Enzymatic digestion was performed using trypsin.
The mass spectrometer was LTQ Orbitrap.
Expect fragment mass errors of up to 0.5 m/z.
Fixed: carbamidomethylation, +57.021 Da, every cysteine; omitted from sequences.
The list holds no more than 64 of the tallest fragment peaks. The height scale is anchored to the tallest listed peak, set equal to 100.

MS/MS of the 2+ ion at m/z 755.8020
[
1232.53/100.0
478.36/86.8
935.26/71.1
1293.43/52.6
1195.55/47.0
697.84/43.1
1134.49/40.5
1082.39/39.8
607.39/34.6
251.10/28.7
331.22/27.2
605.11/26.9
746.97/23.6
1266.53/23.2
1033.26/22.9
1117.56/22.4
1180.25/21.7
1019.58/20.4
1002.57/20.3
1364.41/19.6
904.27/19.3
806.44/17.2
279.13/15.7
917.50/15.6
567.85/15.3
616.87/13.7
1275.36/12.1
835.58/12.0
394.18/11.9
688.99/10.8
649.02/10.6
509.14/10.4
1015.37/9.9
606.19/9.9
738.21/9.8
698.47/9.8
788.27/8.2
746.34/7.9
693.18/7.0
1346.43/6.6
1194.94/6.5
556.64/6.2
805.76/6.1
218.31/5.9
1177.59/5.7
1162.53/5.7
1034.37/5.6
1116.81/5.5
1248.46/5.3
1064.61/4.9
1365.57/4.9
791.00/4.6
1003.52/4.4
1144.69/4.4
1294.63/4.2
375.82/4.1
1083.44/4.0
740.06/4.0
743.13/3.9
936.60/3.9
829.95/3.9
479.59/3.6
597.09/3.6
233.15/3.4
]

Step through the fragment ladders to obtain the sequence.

With a charge of 2+, the precursor at m/z 755.8020 amounts to 1509.589 Da as a neutral molecule.

The y-ion series, read from the C-terminus, with a start of 19.018 (water plus a proton):
y2 218.31: +199.29 = maybe A + K/Q; order not shown
y3 331.22: +112.91 = L/I
y4 478.36: +147.14 = F
y5 607.39: +129.03 = E
y7 835.58: +228.19 = maybe D + L/I, or E + V, or M + P, or N + N; order not shown
y 1002.57: +166.99 = an unread stretch
y 1117.56: +114.99 = D
y 1232.53: +114.97 = D
Delta (MH+ - last y): 278.07 = maybe D + Y, or F + M, or M + M(+15.99); order not shown

b series from the N-terminal end, starting value H+ (1.007):
b2 279.13: +278.12 = maybe D + Y, or F + M, or M + M(+15.99); order not shown
b3 394.18: +115.05 = D
b4 509.14: +114.96 = D
b 904.27: +395.13 = an unread stretch
b 1033.26: +128.99 = E
b 1180.25: +146.99 = F
b 1293.43: +113.18 = L/I
b 1364.41: +70.98 = A
MH+ less water exceeds the last b ion by 128.18, corresponding to K/Q

Together the steps give <278.12>DD<166.99><228.19>EFLA(K/Q), with each open stretch written as its mass. L stands for leucine or isoleucine, which have the same mass.

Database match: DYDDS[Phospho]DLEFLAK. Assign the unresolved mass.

278.12: DY, 278.090 by calculation
166.99: S[Phospho], 166.998 by calculation
228.19: DL, 228.111 by calculation
Calculated mass 1509.591 Da; observed 1509.589 Da.

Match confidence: confident
Fragment matches:
y2 218.31
y3 331.22
y4 478.36
y5 607.39
y7 835.58
y8 1002.57
y9 1117.56
y10 1232.53
y10^2+ 616.87
y11^2+ 698.47
b2 279.13
b3 394.18
b4 509.14
b7 904.27
b8 1033.26
b9 1180.25
b10 1293.43
b11 1364.41
y9-98 1019.58
y10-98 1134.49
y10-98^2+ 567.85
b6-98 693.18
b7-98 806.44
b8-98 935.26
b8-18 1015.37
b9-98 1082.39
b10-98 1195.55
b10-18 1275.36
b11-98 1266.53
b11-18 1346.43
a2 251.10
parent-18^2+ 746.97
y8 isotope 1003.52
b8 isotope 1034.37
b9-98 isotope 1083.44
b11 isotope 1365.57